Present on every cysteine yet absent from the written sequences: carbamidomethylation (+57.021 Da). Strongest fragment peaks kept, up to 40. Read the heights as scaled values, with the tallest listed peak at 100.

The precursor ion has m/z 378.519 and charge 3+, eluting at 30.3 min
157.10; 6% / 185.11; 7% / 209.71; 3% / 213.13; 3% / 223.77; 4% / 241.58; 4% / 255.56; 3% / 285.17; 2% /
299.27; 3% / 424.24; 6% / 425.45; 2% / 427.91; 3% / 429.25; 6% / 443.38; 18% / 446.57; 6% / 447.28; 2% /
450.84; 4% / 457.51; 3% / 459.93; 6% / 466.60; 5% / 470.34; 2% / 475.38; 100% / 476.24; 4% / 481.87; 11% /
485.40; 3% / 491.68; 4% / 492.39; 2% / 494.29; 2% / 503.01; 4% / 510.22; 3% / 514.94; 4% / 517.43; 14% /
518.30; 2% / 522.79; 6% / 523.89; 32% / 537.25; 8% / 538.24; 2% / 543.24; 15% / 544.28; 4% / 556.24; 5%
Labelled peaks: 424.24 y3 +YNK, 537.25 y4 +L, 475.38 y8++, 523.89 y9++ +P, 185.11 b2 +SP, 157.10 a2, 538.24 y4 isotope
First choice: SPGM[Oxidation]AHLYNK - 99%
Mods: oxidation on M4
Formula: C49H76N14O15S
Monoisotopic mass: 1132.5335 Da
Intensity explained: 50%
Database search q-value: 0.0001
Source protein: Threonine ammonia-lyase (B9G79_13350, A0A1Z3NAI7)
Location: 207-216
Species: Bdellovibrio bacteriovorus
Neutral mass: 1132.535 Da

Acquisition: Protease: trypsin. Peptide fragmentation: CID. Fragments were measured at unit resolution, so match them within 0.5 m/z.